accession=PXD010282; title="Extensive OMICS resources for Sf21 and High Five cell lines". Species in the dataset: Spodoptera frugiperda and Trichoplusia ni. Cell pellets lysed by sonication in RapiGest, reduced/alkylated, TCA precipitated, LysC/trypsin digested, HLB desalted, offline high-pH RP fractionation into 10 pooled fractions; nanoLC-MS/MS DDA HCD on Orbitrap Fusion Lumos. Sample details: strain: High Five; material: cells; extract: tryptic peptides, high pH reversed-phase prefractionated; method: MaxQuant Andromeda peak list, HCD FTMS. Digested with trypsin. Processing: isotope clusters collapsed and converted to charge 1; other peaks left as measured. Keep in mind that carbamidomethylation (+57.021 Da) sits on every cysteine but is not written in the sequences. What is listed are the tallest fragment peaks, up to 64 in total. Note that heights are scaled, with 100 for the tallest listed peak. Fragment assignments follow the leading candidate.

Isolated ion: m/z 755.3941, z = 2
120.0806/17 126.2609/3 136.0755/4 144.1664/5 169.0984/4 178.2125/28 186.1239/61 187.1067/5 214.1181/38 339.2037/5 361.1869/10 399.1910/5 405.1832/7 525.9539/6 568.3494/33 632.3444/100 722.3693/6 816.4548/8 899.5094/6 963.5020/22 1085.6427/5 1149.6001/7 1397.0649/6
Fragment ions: y5 632.3444; y7 +AL 816.4548; y8 +M[Oxidation] 963.5020; y10 +SV 1149.6001; b2 +NV 214.1181; b3 +F 361.1869; y3-NH3 405.1832; y5-CH4SO 568.3494; a2 186.1239; SV-H2O internal 169.0984; SV internal 187.1067; PLQ internal 339.2037; immonium F 120.0806
Proposed sequence: NVFSVM[Oxidation]ALPLQM[Oxidation]K
How sure: probable
Mods: oxidation on M6 and oxidation on M12
Formula: C67H112N16O19S2
Monoisotopic mass: 1508.7731 Da
Error: +0.4 ppm
Intensity explained: 81%
Cleavages seen: 5 of 12
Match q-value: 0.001
Taxon: Trichoplusia ni
Neutral mass: 1508.774 Da
Stretches of unproven order: N1-V2, S4-V5, A7-L8, P9-K13